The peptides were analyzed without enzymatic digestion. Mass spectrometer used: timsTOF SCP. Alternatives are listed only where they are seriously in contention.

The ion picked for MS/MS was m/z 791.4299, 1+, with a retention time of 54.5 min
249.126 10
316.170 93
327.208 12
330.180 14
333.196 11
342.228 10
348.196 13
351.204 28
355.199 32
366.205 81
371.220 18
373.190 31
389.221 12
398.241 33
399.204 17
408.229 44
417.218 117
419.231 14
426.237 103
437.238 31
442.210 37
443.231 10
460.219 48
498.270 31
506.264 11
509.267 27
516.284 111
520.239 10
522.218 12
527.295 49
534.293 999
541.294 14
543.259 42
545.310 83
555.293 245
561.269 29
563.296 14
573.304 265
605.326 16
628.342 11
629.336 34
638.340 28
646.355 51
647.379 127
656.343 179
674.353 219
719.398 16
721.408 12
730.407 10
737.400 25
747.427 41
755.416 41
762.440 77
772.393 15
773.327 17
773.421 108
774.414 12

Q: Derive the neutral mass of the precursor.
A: That works out to 790.423 Da: (m/z − 1.00728) × 1.

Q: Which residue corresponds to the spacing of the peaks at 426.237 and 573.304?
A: The spacing comes out at 147.067. That corresponds to phenylalanine (F), residue mass 147.068.

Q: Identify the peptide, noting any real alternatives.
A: GSLPAFTV
Estimated confidence: almost certain, 98%
Not ruled out: none found

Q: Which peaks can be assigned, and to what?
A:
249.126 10 internal-FT
316.170 93 internal-PAF
327.208 12 a4
330.180 14 unknown
333.196 11 unknown
342.228 10 unknown
348.196 13 y3-H2O
351.204 28 unknown
355.199 32 b4
366.205 81 y3
371.220 18 unknown
373.190 31 unknown
389.221 12 unknown
398.241 33 a5
399.204 17 unknown
408.229 44 b5-H2O
417.218 117 internal-PAFT
419.231 14 y4-H2O
426.237 103 b5
437.238 31 y4
442.210 37 unknown
443.231 10 unknown
460.219 48 unknown
498.270 31 unknown
506.264 11 unknown
509.267 27 unknown
516.284 111 y5-H2O
520.239 10 unknown
522.218 12 unknown
527.295 49 unknown
534.293 999 y5
541.294 14 unknown
543.259 42 unknown
545.310 83 a6
555.293 245 b6-H2O
561.269 29 unknown
563.296 14 unknown
573.304 265 b6
605.326 16 unknown
628.342 11 unknown
629.336 34 unknown
638.340 28 unknown
646.355 51 a7
647.379 127 y6
656.343 179 b7-H2O
674.353 219 b7
719.398 16 unknown
721.408 12 unknown
730.407 10 unknown
737.400 25 unknown
747.427 41 unknown
755.416 41 unknown
762.440 77 unknown
772.393 15 unknown
773.327 17 unknown
773.421 108 precursor-H2O
774.414 12 precursor-NH3

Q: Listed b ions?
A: b4, b5, b6 and b7.

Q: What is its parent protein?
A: Endothelial PAS domain-containing protein 1 (EPAS1, Q99814), residues 452 to 459.

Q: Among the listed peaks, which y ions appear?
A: y3, y4, y5 and y6.

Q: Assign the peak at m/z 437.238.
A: The ion y4 gives the peak at m/z 437.238; it corresponds to the last 4 residues (AFTV), charge 1+.